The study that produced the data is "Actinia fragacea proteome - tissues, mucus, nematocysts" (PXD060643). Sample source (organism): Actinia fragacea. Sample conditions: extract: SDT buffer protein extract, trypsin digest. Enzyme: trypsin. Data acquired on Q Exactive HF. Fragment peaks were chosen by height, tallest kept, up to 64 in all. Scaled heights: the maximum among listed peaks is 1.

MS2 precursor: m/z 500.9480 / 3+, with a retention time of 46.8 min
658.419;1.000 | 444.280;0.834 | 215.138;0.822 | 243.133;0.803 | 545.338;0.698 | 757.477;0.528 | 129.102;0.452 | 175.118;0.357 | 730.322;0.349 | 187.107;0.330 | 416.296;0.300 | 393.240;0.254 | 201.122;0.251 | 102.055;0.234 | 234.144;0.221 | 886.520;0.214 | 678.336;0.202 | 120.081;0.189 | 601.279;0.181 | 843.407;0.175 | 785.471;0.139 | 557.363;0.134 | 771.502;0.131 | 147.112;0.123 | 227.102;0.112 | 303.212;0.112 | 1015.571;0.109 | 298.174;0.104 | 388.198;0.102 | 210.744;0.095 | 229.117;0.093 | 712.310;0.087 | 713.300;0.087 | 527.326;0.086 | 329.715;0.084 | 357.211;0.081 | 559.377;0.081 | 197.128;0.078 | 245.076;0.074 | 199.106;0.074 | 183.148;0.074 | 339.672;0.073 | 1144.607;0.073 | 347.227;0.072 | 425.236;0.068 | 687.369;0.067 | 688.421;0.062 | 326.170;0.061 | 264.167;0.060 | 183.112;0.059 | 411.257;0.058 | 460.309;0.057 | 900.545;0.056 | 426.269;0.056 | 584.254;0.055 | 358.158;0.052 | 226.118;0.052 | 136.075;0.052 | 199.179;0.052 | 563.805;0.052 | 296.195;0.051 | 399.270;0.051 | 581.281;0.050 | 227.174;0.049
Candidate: ELEDVGTVIEKIR
Certainty: fairly confident
PTMs: none
Error: +1.8 ppm
Share of listed intensity explained: 41%
Backbone bonds with an ion: 5 of 12
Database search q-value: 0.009
Protein: Lipoxygenase homology domain-containing protein 1-like (LOC116302895, A0A6P8IP59)
Location: 1561-1573
Order taken from the database: E1-L2, E3-V8, K11-I12
Matched peaks: y1 175.12; y3 416.30; y4 545.34; y5 658.42; y5^2+ 329.72; b2 243.13; b8 843.41; y3-NH3 399.27; y4-H2O 527.33; y4-H2O^2+ 264.17; a1 102.06; a2 215.14; internal VGTV 357.21; internal LED 358.16